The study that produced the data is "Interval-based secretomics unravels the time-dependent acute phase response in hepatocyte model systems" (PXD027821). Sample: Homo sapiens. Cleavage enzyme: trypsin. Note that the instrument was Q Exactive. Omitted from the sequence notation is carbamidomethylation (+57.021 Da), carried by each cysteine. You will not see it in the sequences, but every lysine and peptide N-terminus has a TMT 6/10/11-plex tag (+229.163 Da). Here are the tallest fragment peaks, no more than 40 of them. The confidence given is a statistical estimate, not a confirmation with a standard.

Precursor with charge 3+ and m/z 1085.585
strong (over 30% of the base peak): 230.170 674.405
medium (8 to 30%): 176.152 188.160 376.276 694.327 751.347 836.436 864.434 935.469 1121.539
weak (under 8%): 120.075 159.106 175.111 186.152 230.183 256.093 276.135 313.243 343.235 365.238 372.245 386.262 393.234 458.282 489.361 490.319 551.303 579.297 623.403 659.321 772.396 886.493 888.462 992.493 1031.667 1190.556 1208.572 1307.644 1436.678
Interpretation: YGEDGLAGESVEFQNLATLKPSNK
Confidence in the match: confident
Alternatives: none close
PTMs: only the fixed ones
Formula: C136[13C]12H235N32[15N]3O46
Share of listed intensity explained: 78%
Backbone bonds with an ion: 16 of 23
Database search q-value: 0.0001
Source protein: DNA-directed RNA polymerase II subunit RPB1 (POLR2A, P24928)
Position in protein: 891-914
Organism: Homo sapiens
Measured neutral mass: 3253.733 Da
Residues the ladder does not order: G2-E3, F13-A17, T18-L19, P21-S22
Peak assignments:
m/z 230.17: tag ion
m/z 276.14: int FQ
m/z 365.24: a1+
m/z 376.28: y1+
m/z 393.23: b1+
m/z 490.32: y2+
m/z 551.30: a3+
m/z 579.30: b3+
m/z 623.40: y7++
m/z 674.41: y4+
m/z 694.33: b4+
m/z 751.35: b5+
m/z 836.44: a6+
m/z 864.43: b6+
m/z 935.47: b7+
m/z 992.49: b8+
m/z 1031.67: y5+
m/z 1121.54: b9+
m/z 1190.56: b10-H2O+
m/z 1208.57: b10+
m/z 1307.64: b11+
m/z 1436.68: b12+